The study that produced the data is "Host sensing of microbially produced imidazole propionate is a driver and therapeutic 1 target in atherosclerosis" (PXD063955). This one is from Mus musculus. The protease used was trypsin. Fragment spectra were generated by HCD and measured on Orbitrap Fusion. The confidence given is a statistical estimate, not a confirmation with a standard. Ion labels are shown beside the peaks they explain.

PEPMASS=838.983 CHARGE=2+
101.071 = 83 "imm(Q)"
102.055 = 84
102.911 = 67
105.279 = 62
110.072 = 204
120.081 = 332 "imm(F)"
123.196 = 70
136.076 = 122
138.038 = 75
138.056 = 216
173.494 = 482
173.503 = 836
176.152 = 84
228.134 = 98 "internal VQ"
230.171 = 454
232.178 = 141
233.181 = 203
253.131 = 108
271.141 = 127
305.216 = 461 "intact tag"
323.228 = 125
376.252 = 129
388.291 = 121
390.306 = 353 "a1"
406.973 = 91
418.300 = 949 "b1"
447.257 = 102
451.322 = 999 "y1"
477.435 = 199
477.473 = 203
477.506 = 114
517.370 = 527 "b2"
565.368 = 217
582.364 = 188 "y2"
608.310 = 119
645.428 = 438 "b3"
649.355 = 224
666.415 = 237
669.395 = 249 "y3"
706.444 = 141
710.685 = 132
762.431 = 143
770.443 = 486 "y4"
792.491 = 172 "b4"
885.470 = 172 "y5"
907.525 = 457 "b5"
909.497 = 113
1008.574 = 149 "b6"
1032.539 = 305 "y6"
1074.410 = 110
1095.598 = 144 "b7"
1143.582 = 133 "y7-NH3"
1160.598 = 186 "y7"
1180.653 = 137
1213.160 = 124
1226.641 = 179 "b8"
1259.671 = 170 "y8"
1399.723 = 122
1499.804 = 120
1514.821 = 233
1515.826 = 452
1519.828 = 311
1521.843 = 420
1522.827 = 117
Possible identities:
* (+304.21)-LVQFDTSMK(+304.21)	0.99
Modifications: a TMTpro tag on the N-terminus and a TMTpro tag on K9
Formula: C63[13C]14H127N13[15N]4O21S
Intensity explained: 48%
Backbone bonds with an ion: 8 of 8
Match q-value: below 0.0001
Residues the ladder does not order: none